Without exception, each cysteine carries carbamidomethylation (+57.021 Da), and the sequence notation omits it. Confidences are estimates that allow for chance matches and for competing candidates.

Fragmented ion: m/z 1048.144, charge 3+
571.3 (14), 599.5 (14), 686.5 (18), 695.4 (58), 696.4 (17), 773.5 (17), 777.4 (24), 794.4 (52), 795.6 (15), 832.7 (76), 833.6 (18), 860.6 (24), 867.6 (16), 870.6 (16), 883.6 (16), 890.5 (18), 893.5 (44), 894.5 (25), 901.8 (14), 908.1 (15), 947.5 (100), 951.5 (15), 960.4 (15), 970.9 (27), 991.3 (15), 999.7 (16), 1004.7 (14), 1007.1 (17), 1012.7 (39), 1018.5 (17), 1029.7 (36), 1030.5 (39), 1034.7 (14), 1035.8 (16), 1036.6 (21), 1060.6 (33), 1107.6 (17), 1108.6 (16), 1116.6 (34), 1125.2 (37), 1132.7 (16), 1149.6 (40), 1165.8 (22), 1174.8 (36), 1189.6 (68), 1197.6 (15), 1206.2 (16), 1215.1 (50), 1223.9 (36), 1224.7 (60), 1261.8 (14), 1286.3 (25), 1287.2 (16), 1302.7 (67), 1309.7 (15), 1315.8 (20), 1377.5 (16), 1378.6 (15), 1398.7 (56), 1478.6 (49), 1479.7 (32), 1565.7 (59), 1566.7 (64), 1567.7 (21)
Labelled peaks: 695.4: y6; 794.4: y7; 893.5: y8; 1107.6: y10; 1309.7: y12; 1566.7: y14; 832.7: y15^2+; 991.3: y18^2+; 1197.6: y21^2+; 1261.8: y23^2+; 1377.5: b12; 1478.6: b13; 960.4: b17^2+; 1125.2: b20^2+; 1174.8: b21^2+; 1223.9: b22^2+; 777.4: y7-NH3; 951.5: b17-H2O^2+; 1215.1: b22-H2O^2+; 696.4: y6 isotope; 894.5: y8 isotope; 1378.6: b12 isotope; 1479.7: b13 isotope; 1567.7: y14 isotope
Likeliest peptide: DIYDIAGHEM(ox)TDTPQESDDVVVSINSFK picked at isotope +1
Confidence: strong
Formula: C134H205N33O52S
Calculated monoisotopic mass: 3140.4132 Da
Share of listed intensity explained: 40%
Backbone bonds with an ion: 12 of 27
Observed mass: 3141.410 Da (M+1 peak)
Stretches of unproven order: D1-I5, A6-G7, H8-M10, T11-D12, Q15-E16, D19-V20, S23-K28

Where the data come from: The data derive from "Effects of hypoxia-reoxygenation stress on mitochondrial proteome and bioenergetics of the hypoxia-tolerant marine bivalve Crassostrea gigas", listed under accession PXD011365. The material is from Magallana gigas. Sample conditions: material: gill mitochondria; extract: phosphoprotein-enriched mitochondrial proteins. For digestion, trypsin was used. Low-resolution MS/MS; allow 0.5 m/z on fragment masses.